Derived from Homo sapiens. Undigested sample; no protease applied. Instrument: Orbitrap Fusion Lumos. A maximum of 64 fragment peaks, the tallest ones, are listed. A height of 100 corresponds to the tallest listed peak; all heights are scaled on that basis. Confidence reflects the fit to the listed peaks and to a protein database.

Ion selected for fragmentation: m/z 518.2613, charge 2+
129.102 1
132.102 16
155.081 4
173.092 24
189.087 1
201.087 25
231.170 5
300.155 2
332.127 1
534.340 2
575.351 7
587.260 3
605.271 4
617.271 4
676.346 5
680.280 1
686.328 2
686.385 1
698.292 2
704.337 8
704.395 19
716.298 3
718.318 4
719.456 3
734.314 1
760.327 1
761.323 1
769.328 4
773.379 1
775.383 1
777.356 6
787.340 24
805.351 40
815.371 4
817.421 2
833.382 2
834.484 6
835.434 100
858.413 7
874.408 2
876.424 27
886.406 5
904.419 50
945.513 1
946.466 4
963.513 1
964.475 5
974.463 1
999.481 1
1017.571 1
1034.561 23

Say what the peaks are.
132.102,y(1)
231.170,y(2)
575.351,y(5)
704.395,y(6)
835.434,y(7)
964.475,y(8)
201.087,b(2)
332.127,b(3)
617.271,b(5)
718.318,b(6)
805.351,b(7)
904.419,b(8)
686.385,y(6)-H2O
817.421,y(7)-H2O
946.466,y(8)-H2O
787.340,b(7)-H2O
886.406,b(8)-H2O
173.092,a(2)
777.356,a(7)
876.424,a(8)
189.087,int TS

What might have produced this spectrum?
AEMERTSVL
Conf.: confident

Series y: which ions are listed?
y1, y2, y5, y6, y7 and y8.

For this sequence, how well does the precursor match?
The error is +1.4 ppm relative to the theoretical m/z of 518.2606.